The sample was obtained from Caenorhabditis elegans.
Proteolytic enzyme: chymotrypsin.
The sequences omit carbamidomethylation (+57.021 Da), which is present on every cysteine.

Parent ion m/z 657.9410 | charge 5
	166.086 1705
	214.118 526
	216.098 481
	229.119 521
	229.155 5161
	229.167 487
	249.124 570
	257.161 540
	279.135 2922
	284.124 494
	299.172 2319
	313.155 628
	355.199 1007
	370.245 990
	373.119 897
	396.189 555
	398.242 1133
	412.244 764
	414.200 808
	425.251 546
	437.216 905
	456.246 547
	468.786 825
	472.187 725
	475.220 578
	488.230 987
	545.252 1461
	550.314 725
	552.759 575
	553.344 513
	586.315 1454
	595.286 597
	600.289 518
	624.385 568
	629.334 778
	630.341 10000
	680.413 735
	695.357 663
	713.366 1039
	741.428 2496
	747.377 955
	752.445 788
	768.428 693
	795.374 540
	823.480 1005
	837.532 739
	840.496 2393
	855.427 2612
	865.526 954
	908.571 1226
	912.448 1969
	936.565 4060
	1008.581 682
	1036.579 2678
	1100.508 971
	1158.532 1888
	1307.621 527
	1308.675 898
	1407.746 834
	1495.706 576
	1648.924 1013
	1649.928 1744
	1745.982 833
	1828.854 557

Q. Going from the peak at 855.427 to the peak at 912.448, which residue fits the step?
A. Here the gap is 57.021, a match for glycine (G) with its residue mass of 57.021.

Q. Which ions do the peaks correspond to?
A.
mz,ion
166.086,y1 +F
313.155,y2 +F
629.334,y5 +KTS
855.427,y7 +PE
912.448,y8 +G
1100.508,y10 +GM
257.161,b3 +KGA
425.251,b5 +PA
553.344,b6 +K
624.385,b7 +A
752.445,b9 +GA
865.526,b10 +I
936.565,b11 +A
468.786,b11++
1308.675,b14 +PCD
1407.746,b15 +V
768.428,b16++ +K
1648.924,b17 +L
550.314,b17+++
1745.982,b18 +P
229.167,a3
837.532,a10
908.571,a11
284.124,internal-GPE
355.199,internal-PEK
373.119,internal-PCD
437.216,internal-PPQN
456.246,internal-PEKT
472.187,internal-PCDV
595.286,internal-PPQNTG
713.366,internal-PCDVKL
1649.928,b17 iso1

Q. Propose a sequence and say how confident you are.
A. KGAPAKAGAIAPCDVKLPPQNTGMGPEKTSFF 99%

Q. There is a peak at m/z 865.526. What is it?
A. It is b10 at m/z 865.526: the first 10 residues (KGAPAKAGAI), charge 1+.

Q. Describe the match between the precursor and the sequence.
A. Error in ppm: 0.0 (calculated m/z 657.9410).